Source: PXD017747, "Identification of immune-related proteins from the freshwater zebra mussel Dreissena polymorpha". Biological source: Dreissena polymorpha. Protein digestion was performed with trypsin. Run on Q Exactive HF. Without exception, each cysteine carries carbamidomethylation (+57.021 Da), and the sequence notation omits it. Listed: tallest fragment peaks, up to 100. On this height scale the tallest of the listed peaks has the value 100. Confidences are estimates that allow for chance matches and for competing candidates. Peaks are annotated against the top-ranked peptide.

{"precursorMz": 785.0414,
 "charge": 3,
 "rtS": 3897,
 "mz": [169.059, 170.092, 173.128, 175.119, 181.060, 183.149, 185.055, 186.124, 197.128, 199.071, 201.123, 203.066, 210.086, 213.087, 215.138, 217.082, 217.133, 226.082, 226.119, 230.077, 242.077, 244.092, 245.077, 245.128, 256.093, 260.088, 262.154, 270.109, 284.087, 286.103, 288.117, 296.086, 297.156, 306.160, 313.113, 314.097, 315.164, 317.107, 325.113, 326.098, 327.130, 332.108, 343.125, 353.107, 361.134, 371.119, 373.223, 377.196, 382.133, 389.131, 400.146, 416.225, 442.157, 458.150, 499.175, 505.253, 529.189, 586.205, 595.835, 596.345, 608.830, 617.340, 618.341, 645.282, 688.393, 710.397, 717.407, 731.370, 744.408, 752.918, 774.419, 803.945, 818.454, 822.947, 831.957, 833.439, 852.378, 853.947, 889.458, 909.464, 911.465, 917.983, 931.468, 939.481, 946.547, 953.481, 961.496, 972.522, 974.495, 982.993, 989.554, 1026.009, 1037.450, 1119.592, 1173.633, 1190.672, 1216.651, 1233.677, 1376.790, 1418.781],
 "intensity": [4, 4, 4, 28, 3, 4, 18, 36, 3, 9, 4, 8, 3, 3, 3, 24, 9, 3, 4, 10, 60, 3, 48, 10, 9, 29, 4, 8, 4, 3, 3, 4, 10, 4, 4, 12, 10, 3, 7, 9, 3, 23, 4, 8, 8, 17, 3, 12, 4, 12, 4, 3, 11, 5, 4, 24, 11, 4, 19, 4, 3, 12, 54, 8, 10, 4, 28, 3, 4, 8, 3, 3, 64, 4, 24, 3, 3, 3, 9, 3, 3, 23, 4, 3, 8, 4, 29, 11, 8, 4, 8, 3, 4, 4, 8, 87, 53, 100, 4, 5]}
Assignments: no assignments
Best hit: unassigned
Observed mass: 2352.102 Da